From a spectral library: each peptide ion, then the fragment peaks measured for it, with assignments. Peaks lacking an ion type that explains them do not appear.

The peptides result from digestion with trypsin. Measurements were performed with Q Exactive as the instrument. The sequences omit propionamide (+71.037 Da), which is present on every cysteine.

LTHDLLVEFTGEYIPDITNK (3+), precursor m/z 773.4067
102.055/14.81% E immonium
110.072/11.91% H immonium
120.081/60.50% F immonium
129.103/15.77% y1-H2O
130.087/5.37% y1-NH3
136.076/56.30% Y immonium
147.113/8.07% y1
159.076/7.76% int TG
183.150/4.48% int IP-CO
185.092/3.31% int PD-CO
185.165/4.12% int LV-CO
187.072/9.08% int GE
187.144/7.65% a2
197.129/3.99% b2-H2O
199.181/5.44% int LL-CO
201.123/7.46% int DL-CO
211.144/3.22% int IP
213.087/16.63% int PD
213.161/5.11% int LV
215.139/8.34% b2
221.128/5.97% int FT-CO
227.176/3.39% int LL
229.119/7.87% int DL
244.129/4.65% y2-NH3
249.124/7.79% int FT
253.093/3.92% int HD
261.156/12.56% y2
288.119/8.52% int TGE
293.114/4.28% int EY
326.171/14.99% int IPD
344.188/15.76% y6^2+
350.135/8.42% int GEY
354.139/2.94% int THD
362.204/20.00% y3
366.177/3.81% int HDL
427.223/5.80% int PDIT
451.182/4.67% int TGEY
467.225/11.51% b4
475.291/13.55% y4
479.260/3.93% int HDLL
541.261/3.15% int PDITN
552.314/3.99% a5
562.302/3.87% b5-H2O
580.310/20.65% b5
590.320/6.12% y5
669.356/5.92% y6-H2O
670.348/9.25% y6-NH3
675.382/3.34% b6-H2O
687.369/100.00% y6
693.397/23.78% b6
792.463/22.92% b7
800.451/18.41% y7
921.506/27.32% b8
963.516/14.28% y8
1068.578/9.06% b9
1092.563/3.56% y9
1149.590/10.83% y10
1208.628/2.94% b11-H2O
1355.699/7.93% b12
Estimated confidence: confident, 99%